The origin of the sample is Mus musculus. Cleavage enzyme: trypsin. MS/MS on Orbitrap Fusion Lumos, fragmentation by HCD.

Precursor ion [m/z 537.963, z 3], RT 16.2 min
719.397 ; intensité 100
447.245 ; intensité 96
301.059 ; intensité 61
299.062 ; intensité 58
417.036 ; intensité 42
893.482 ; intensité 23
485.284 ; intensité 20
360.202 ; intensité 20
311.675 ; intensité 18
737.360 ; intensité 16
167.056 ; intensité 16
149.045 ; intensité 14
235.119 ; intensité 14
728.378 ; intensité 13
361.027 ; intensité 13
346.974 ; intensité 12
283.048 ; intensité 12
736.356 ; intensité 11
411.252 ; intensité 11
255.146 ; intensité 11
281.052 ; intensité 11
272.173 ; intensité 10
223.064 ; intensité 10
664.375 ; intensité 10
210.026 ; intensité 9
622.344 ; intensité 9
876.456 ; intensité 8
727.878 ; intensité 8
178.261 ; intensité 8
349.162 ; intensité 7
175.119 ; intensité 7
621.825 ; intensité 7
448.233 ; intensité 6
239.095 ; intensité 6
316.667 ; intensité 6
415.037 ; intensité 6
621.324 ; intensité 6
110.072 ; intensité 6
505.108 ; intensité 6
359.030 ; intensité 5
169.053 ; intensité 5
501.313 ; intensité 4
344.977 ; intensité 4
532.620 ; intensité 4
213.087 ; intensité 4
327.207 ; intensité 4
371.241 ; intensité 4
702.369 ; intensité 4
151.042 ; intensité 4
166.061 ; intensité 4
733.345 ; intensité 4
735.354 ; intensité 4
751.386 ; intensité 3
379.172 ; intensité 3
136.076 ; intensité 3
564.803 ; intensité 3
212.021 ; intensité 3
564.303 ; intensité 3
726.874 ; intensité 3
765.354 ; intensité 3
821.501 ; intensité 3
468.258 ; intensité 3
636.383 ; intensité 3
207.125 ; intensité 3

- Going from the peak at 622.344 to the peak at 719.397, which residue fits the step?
  Between the peaks lies a gap of 97.053, matching proline (P), for which the residue mass is 97.053.

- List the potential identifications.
  (tmtpro)-RGYPDPHNVPR (firm)

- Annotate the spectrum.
  H immonium 110.072
Y immonium 136.076
y1 175.119
internal-PH-CO 207.125
internal-PD 213.087
internal-PH 235.119
y2-NH3 255.146
y2 272.173
y5²⁺ 311.675
internal-PHN 349.162
y6²⁺ 360.202
y3 371.241
b5²⁺ 447.245
internal-PHNV 448.233
y4-NH3 468.258
y4 485.284
b2-NH3 501.313
b7²⁺ 564.303
b7²⁺ isotope 564.803
b8²⁺ 621.324
b8²⁺ isotope 621.825
y5 622.344
b3-NH3 664.375
y6-NH3 702.369
y6 719.397
b5-NH3 876.456
b5 893.482

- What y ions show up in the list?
  y1, y2, y3, y4, y5 and y6.